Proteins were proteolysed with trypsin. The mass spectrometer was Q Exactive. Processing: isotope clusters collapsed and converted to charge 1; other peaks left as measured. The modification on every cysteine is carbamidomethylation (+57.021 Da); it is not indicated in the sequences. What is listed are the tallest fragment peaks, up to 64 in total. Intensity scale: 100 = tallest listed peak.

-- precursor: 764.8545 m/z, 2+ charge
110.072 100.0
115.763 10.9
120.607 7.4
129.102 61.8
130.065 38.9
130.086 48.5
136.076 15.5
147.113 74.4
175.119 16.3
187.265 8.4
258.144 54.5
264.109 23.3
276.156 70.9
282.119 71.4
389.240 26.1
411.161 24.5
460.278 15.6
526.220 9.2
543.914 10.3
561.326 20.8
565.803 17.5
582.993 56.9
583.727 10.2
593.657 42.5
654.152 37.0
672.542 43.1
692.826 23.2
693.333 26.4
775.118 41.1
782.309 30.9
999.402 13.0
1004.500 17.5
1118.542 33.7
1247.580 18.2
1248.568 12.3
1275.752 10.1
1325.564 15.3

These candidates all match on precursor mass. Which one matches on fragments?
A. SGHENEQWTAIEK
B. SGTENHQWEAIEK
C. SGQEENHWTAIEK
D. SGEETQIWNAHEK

(A)
Series b and y, matched ions: 12 for A, 5 for B, 7 for C and 3 for D.

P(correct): 99%
Assigned peaks: Imm-H = 110.072; y1-H2O = 129.102; y1-NH3 = 130.086; y1 = 147.113; y2-H2O = 258.144; b3-H2O = 264.109; y2 = 276.156; b3 = 282.119; y3 = 389.240; b4 = 411.161; y4 = 460.278; b9-H2O 2+ = 526.220; y5 = 561.326; y11 2+ = 692.826; y11 2+ isotope = 693.333; b7 = 782.309; y8 = 1004.500; y9 = 1118.542; y10 = 1247.580